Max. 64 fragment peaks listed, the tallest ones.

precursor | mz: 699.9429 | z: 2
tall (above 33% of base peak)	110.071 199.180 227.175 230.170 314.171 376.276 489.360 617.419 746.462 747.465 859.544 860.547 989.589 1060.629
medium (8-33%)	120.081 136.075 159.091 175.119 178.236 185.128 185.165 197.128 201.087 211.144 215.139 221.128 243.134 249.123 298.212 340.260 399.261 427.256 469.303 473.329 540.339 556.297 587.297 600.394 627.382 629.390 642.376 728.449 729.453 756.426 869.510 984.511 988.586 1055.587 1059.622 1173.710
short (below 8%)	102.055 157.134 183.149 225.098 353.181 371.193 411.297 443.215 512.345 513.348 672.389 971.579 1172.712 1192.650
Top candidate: ILLAELEQLK(+229.16)
Chance of being right: 0.99
Close rivals: none
Theoretical neutral mass: 1397.8697 Da
Intensity explained: 50%
Backbone bonds with an ion: 8 of 9
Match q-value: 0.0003
Observed mass: 1397.871 Da
Residues the ladder does not order: none
Interpreted peaks: y1 376.28, y2 489.36, y3 617.42, y4 746.46, y5 859.54, y6 988.59, y7 1059.62, y8 1172.71, b2 227.18, b3 340.26, b4 411.30, b5 540.34, y3-17 600.39, y4-18 728.45, a2 199.18, a5 512.35, internal-LLA 298.21, internal-LAE 314.17, internal-LEQ-18 353.18, internal-LEQ 371.19, internal-LLAE 427.26, internal-AELE 443.22, Imm-E 102.06, tag ion 230.17

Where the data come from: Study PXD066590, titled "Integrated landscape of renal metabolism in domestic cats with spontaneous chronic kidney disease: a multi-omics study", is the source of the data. Organism(s): Felis catus. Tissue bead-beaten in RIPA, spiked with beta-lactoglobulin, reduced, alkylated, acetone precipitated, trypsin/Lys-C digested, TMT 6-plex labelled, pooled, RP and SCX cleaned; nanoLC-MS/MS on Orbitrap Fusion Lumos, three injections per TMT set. Sample conditions: material: kidney medulla. Protease used: trypsin. MS/MS acquired on Orbitrap Fusion Lumos.